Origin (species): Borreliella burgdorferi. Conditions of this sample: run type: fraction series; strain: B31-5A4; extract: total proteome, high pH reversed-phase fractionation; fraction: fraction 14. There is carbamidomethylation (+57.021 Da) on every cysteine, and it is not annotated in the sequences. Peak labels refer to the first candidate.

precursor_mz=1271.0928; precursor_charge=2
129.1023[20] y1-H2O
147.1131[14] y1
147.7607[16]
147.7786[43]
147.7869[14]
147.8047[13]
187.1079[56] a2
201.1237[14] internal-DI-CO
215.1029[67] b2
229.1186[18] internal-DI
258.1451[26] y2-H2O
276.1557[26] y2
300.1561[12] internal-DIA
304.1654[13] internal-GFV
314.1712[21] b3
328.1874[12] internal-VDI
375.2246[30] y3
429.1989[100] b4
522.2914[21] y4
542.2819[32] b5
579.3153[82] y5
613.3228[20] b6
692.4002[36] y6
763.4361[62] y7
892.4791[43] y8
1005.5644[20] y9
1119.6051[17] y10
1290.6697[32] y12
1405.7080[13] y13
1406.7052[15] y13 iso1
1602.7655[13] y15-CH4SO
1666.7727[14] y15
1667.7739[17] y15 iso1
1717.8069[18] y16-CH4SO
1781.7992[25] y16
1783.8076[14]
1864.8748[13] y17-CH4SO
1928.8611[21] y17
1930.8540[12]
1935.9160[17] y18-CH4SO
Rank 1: DVVDIAFDNM(ox)DGNNLEALGFVEK (near certain)
PTMs: oxidation on M10; Chemical formula: C110H169N27O40S; Calculated monoisotopic mass: 2540.1741 Da; Intensity explained: 90%; Observed mass: 2540.171 Da